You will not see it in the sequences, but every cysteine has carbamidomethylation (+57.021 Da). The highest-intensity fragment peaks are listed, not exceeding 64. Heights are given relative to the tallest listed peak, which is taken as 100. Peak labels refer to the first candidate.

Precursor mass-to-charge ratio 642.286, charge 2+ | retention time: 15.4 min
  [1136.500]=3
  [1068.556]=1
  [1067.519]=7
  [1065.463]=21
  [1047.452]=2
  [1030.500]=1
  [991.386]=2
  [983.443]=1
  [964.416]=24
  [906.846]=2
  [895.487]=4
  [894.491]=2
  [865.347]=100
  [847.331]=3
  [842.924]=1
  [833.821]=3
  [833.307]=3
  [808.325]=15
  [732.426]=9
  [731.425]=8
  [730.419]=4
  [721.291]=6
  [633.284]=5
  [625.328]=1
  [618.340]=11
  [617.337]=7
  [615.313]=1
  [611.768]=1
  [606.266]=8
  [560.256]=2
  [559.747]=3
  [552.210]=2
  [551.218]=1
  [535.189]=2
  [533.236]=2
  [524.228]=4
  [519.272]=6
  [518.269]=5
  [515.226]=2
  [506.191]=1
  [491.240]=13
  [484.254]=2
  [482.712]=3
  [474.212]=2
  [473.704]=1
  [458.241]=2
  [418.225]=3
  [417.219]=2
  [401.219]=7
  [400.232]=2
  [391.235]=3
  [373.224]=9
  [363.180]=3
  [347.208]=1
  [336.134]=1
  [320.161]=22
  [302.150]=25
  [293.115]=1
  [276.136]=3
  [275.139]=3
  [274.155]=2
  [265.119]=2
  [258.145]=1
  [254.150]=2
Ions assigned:
| m/z | ion |
|---|---|
| 363.180 | y3 |
| 491.240 | y4 |
| 606.266 | y5 |
| 721.291 | y6 |
| 808.325 | y7 |
| 865.347 | y8 |
| 964.416 | y9 |
| 482.712 | y9^2 |
| 1065.463 | y10 |
| 533.236 | y10^2 |
| 1136.500 | y11 |
| 320.161 | b3 |
| 474.212 | y4-NH3 |
| 847.331 | y8-H2O |
| 473.704 | y9-H2O^2 |
| 1047.452 | y10-H2O |
| 524.228 | y10-H2O^2 |
| 559.747 | y11-H2O^2 |
| 302.150 | b3-H2O |
| 401.219 | b4-H2O |
| 458.241 | b5-H2O |
| 633.284 | precursor-H2O^2 |
| 258.145 | internal-TVG |
Possible sequences:
- FATVGSDDQGMR (confidence 0.99)
Modified residues: none
Molecular formula: C52H82N16O20S
Matched intensity: 69%
Bonds covered: 9 of 11
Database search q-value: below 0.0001
Protein's organism: Myxococcus xanthus
Order taken from the database: G10-R12
Another precursor seems to contribute: SEGNYIVTGANR (2+), giving y4 417.219, y5 518.269, y6 617.337, y7 730.419

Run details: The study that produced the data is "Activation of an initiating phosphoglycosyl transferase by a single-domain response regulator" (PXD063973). Sample source (organism): Myxococcus xanthus DK 1622. Sample conditions: strain: DK1622 background; material: cells. Digestion of the proteins employed trypsin. Instrument: Orbitrap Exploris 480 (fragmentation by HCD).